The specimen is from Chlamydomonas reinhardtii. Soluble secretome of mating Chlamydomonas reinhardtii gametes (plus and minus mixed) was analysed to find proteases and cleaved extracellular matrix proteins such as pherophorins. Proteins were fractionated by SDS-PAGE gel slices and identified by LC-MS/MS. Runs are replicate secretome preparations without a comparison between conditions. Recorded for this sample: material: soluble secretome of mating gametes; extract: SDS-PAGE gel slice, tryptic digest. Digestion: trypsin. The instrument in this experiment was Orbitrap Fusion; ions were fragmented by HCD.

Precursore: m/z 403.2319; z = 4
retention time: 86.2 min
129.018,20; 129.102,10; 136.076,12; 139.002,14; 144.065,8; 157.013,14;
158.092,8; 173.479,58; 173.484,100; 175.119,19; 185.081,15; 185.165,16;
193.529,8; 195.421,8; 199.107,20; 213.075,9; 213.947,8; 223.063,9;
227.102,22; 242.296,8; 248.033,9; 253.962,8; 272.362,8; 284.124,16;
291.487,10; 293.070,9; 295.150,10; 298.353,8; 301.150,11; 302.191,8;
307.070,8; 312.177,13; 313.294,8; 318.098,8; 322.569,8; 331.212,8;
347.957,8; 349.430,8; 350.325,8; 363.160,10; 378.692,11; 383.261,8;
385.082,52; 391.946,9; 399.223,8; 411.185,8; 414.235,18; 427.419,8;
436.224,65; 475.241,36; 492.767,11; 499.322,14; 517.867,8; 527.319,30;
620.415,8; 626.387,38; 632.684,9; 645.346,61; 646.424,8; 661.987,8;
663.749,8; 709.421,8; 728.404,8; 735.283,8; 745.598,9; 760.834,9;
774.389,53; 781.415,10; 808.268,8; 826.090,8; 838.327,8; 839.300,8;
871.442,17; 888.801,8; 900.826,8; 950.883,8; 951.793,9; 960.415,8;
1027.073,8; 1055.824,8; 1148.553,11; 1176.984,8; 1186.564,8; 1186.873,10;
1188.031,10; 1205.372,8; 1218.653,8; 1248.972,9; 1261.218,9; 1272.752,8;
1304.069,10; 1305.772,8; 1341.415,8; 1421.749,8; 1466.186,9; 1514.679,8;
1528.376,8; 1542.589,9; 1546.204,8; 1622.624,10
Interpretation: KGDLLVLPEGIYHR (high)
Modified residues: none
Monoisotopic mass: 1608.8988 Da
Precursor error: -0.2 ppm
Intensity explained: 34%
Bond coverage: 10 of 13
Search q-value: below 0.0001
Ions assigned: 175.119 y1 +R | 312.177 y2 +H | 475.241 y3 +Y | 645.346 y5 +GI | 774.389 y6 +E | 871.442 y7 +P | 436.224 y7²⁺ | 492.767 y8²⁺ +L | 301.150 b3 +KGD | 414.235 b4 +L | 527.319 b5 +L | 626.387 b6 +V | 158.092 y1-NH3 | 295.150 y2-NH3 | 378.692 y6-H2O²⁺ | 284.124 b3-NH3 | 199.107 b4-NH3²⁺ | 499.322 a5 | 399.223 int. GDLL | 136.076 immonium Y